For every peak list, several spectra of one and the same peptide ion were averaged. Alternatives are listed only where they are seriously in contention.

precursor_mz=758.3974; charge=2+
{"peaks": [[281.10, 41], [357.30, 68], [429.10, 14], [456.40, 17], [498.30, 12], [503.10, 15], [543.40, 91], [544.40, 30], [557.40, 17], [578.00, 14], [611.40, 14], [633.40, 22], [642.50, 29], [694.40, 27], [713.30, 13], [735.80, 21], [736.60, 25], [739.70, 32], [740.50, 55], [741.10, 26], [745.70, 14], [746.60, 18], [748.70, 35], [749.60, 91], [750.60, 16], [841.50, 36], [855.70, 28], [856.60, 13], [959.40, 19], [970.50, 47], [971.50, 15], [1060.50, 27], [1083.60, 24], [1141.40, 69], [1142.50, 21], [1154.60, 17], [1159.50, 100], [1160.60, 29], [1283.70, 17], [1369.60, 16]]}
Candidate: TMEALEFHTVPLK
Match confidence: confident, 99%
Modifications: none | Chemical formula: C69H110N16O20S | Calculated mass: 1514.7803 Da | Bonds covered: 10 of 12 | Protein match: Galectin-3-binding protein (Lgals3bp, O70513) | Position in protein: 377-389
Annotated peaks: [(357.30, "y3 +PLK"), (456.40, "y4 +V"), (557.40, "y5 +T"), (694.40, "y6 +H"), (841.50, "y7 +F"), (970.50, "y8 +E"), (1083.60, "y9 +L"), (1154.60, "y10 +A"), (578.00, "y10 2+"), (1283.70, "y11 +E"), (642.50, "y11 2+"), (959.40, "b8"), (1060.50, "b9 +T"), (1159.50, "b10 +V"), (1369.60, "b12 +PL"), (633.40, "y11-H2O 2+"), (749.60, "precursor-H2O 2+"), (971.50, "y8 iso1"), (1160.60, "b10 iso1")]

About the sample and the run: The sample comes from Rattus norvegicus. Fragmented using CID. Expect fragment mass errors of up to 0.5 m/z.